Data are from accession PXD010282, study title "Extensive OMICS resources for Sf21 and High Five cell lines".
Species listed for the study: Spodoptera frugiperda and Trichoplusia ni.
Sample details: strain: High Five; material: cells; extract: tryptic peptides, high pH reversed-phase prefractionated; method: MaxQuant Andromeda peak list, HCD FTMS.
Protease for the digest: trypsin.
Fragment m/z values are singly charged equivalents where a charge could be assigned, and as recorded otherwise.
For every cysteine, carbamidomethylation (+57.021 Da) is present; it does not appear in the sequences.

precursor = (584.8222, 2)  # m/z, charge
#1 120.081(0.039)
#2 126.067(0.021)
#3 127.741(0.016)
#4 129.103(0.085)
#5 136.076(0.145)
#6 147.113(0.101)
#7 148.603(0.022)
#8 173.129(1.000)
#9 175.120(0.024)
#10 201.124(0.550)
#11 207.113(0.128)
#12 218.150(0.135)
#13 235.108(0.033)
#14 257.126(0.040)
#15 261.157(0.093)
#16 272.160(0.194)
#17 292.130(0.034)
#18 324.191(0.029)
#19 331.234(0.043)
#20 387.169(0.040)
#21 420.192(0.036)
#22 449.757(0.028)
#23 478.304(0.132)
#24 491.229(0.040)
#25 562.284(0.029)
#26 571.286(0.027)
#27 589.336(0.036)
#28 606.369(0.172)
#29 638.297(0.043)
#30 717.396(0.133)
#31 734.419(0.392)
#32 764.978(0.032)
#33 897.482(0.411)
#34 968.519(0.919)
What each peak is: {"y1 +K": 147.113, "y2 +A": 218.150, "y3 +L": 331.234, "y4 +F": 478.304, "y6 +QQ": 734.419, "y7 +Y": 897.482, "y8 +A": 968.519, "b2 +SL": 201.124, "b3 +A": 272.160, "y1-H2O": 129.103, "y5-NH3": 589.336, "y6-NH3": 717.396, "a2": 173.129, "int(AY-CO)": 207.113, "int(AY)": 235.108, "int(QQ)": 257.126, "int(FL)": 261.157, "int(YQ)": 292.130, "int(AYQQ)": 491.229, "immonium F": 120.081, "immonium Y": 136.076}
Putative peptide: SLAYQQFLAK [secure, 99%]
Modified residues: none | Molecular formula: C55H85N13O15 | Share of listed intensity explained: 90% | Cleavages seen: 7 of 9 | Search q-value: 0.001 | Cleavage: one end was not made by the enzyme | Residues whose order the peaks leave open: S1-L2